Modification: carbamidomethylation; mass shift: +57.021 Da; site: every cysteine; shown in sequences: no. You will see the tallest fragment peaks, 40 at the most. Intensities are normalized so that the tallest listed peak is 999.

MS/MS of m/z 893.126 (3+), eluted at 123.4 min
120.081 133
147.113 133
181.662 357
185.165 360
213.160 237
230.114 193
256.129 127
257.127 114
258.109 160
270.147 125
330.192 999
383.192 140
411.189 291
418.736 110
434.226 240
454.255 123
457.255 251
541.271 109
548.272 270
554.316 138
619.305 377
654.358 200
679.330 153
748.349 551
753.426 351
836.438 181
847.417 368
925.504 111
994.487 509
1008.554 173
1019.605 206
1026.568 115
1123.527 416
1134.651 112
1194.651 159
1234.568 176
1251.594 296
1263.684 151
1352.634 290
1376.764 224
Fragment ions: 147.113 is y1 +K | 434.226 is y4 +SAE | 548.272 is y5 +N | 619.305 is y6 +A | 748.349 is y7 +E | 847.417 is y8 +V | 994.487 is y9 +F | 1123.527 is y10 +E | 1251.594 is y11 +Q | 1352.634 is y12 +T | 213.160 is b2 +IV | 654.358 is b8 | 753.426 is b9 +V | 925.504 is b11 +TA | 1026.568 is b12 +T | 1234.568 is y11-NH3 | 1008.554 is b12-H2O | 1194.651 is b14-H2O | 185.165 is a2 | 230.114 is TQ internal | 257.127 is GQA internal | 258.109 is QE internal | 120.081 is F immonium
Proposed sequence: IVGQAGGAVTATVSLTQEFVEANSAEK, 99%
PTMs: none
Formula: C115H189N31O42
Theoretical neutral mass: 2676.3606 Da
From protein: Copper transporter MctB (mctB, P9WJ83)
Location: 105-131
Order not fixed by the main ion series: I1-V2, G3-A8, T10-A11, V13-L15, S24-E26

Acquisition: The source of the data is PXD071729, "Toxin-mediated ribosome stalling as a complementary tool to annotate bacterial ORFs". The material is from Mycobacterium tuberculosis H37Rv. Proteolysis: trypsin. MS/MS acquired on Orbitrap Eclipse.